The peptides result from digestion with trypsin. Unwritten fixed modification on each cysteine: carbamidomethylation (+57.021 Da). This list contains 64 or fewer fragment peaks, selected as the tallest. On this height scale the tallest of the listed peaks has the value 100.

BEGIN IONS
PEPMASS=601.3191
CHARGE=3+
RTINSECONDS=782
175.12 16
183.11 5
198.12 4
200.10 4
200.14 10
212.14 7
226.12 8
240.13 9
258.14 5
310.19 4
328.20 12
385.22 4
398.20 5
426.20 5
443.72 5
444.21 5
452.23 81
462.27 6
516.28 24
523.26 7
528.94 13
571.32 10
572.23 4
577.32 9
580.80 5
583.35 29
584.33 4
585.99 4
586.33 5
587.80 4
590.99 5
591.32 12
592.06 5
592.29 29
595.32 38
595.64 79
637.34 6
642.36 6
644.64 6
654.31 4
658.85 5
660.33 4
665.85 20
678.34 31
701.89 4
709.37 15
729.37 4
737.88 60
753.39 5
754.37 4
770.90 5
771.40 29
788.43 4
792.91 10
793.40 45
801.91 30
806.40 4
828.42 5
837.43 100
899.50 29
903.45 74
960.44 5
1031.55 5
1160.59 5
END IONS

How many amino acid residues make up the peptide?
17 residues long.

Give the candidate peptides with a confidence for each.
KAQGSGLEKPQSESLSR
Assignment confidence: 99%
Also possible: -

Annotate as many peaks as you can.
175.12 (y1) | 183.11 (b2-NH3) | 198.12 (internal PQ-CO) | 200.10 (internal AQ) | 200.14 (b2) | 226.12 (internal PQ) | 240.13 (internal EK-H2O) | 258.14 (internal EK) | 310.19 (b3-H2O) | 328.20 (b3) | 385.22 (b4) | 443.72 (y8-NH3²⁺) | 452.23 (y8²⁺) | 462.27 (y4) | 516.28 (y9²⁺) | 580.80 (y10²⁺) | 595.32 (precursor-H2O³⁺) | 595.64 (precursor-NH3³⁺) | 637.34 (y11²⁺) | 642.36 (b7) | 660.33 (y6-H2O) | 665.85 (y12²⁺) | 678.34 (y6) | 709.37 (y13²⁺) | 729.37 (y14-NH3²⁺) | 737.88 (y14²⁺) | 753.39 (b8-H2O) | 754.37 (b8-NH3) | 770.90 (b15²⁺) | 771.40 (b8) | 792.91 (y15-H2O²⁺) | 793.40 (y15-NH3²⁺) | 801.91 (y15²⁺) | 806.40 (y7) | 828.42 (y16-H2O²⁺) | 837.43 (y16²⁺) | 899.50 (b9) | 903.45 (y8) | 1031.55 (y9) | 1160.59 (y10)

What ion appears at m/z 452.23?
m/z 452.23, ion y8²⁺, the last 8 residues (PQSESLSR), charge 2+.

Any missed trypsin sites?
1, namely after K1.

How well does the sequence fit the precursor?
The calculated m/z comes out at 601.3183, for an error of +1.4 ppm.

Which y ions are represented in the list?
y1, y4, y6, y7, y8, y9, y10, y11, y12, y13, y14, y15 and y16.